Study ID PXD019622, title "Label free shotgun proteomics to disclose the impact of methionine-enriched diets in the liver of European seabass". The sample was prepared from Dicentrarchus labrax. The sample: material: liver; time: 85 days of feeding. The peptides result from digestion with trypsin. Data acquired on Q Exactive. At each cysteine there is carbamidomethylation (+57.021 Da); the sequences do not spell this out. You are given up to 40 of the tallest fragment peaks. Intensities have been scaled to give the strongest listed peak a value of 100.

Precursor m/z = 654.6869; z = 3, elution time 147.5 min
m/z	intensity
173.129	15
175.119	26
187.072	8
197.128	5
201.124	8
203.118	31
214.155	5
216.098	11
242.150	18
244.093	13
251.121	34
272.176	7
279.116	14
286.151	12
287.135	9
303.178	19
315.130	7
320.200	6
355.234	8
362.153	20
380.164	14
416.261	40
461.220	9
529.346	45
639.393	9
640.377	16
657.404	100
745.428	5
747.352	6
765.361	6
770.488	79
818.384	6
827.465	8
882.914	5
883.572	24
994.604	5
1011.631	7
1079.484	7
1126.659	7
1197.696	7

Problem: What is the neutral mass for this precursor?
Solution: 1961.039 Da; that is (m/z − 1.00728) times 3.

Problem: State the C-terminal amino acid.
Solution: Arginine, symbol R.

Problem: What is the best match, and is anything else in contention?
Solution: FMTVSQAADQLIQIIQR
Assignment confidence: 0.99

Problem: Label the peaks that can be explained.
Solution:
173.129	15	int(TV-CO)
175.119	26	y(1)
187.072	8	int(AD)
197.128	5	n/a
201.124	8	int(TV)
203.118	31	n/a
214.155	5	int(QL-CO)
216.098	11	int(SQ)
242.150	18	int(QL)
244.093	13	int(DQ)
251.121	34	a(2)
272.176	7	n/a
279.116	14	b(2)
286.151	12	y(2)-NH3
287.135	9	int(SQA)
303.178	19	y(2)
315.130	7	int(ADQ)
320.200	6	n/a
355.234	8	int(QLI)
362.153	20	b(3)-H2O
380.164	14	b(3)
416.261	40	y(3)
461.220	9	b(4)-H2O
529.346	45	y(4)
639.393	9	n/a
640.377	16	y(5)-NH3
657.404	100	y(5)
745.428	5	n/a
747.352	6	b(7)-H2O
765.361	6	b(7)
770.488	79	y(6)
818.384	6	b(8)-H2O
827.465	8	n/a
882.914	5	n/a
883.572	24	y(7)
994.604	5	y(8)-NH3
1011.631	7	y(8)
1079.484	7	b(10)
1126.659	7	y(9)
1197.696	7	y(10)

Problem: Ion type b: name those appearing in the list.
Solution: b2, b3, b7 and b10.